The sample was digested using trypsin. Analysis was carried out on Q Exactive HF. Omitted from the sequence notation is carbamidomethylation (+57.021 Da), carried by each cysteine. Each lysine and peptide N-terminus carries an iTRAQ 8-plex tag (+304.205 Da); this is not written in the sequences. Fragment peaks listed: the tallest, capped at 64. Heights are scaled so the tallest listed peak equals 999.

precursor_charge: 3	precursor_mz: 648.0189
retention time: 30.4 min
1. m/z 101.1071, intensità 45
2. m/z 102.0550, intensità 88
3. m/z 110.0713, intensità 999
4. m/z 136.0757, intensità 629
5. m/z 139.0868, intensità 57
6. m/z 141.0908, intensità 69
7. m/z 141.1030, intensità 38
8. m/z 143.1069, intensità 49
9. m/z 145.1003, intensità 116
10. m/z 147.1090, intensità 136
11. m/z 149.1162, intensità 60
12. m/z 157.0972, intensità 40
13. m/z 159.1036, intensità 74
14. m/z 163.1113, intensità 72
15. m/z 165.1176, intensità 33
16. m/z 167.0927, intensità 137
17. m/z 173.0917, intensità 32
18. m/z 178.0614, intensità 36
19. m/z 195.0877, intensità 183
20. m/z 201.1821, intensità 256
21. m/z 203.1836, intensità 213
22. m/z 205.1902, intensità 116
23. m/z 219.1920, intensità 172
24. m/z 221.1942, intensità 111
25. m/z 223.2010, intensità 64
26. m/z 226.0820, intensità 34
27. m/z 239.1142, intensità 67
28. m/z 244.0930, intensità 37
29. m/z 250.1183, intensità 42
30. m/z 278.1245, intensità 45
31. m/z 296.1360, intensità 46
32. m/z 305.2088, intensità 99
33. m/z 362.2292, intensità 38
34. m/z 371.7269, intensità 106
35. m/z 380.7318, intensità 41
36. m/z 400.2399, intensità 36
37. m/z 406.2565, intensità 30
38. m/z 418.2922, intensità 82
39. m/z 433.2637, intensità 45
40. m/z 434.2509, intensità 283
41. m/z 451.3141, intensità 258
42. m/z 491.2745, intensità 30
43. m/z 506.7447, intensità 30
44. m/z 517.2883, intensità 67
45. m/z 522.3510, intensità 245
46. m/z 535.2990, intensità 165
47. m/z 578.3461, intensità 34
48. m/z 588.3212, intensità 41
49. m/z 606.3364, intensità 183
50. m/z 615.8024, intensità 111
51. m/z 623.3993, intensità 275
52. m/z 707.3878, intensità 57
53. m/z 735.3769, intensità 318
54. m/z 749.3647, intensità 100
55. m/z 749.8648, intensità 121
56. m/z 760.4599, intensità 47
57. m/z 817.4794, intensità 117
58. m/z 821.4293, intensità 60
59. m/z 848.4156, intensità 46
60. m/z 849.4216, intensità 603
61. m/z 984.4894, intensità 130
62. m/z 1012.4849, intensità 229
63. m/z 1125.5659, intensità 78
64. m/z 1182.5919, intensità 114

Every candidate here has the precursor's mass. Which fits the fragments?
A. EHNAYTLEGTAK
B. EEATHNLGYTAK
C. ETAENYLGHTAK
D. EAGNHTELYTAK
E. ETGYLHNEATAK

C fits best. Looking at matched b and y ions, we get 4 for A, 5 for B, 14 for C, 4 for D and 5 for E.

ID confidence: almost certain, 99%
Peak labels:
451.3141 y1
522.3510 y2
623.3993 y3
760.4599 y4
380.7318 y4 2+
817.4794 y5
434.2509 b1
535.2990 b2
606.3364 b3
735.3769 b4
849.4216 b5
1012.4849 b6
1125.5659 b7
1182.5919 b8
371.7269 y4-H2O 2+
400.2399 y5-H2O 2+
517.2883 b2-H2O
588.3212 b3-H2O
406.2565 a1
578.3461 a3
707.3878 a4
821.4293 a5
984.4894 a6
167.0927 internal GH-CO
173.0917 internal TA
195.0877 internal GH
226.0820 internal EN-H2O
239.1142 internal HT
244.0930 internal EN
278.1245 internal GHT-H2O
296.1360 internal GHT
102.0550 imm(E)
110.0713 imm(H)
136.0757 imm(Y)
305.2088 cleaved tag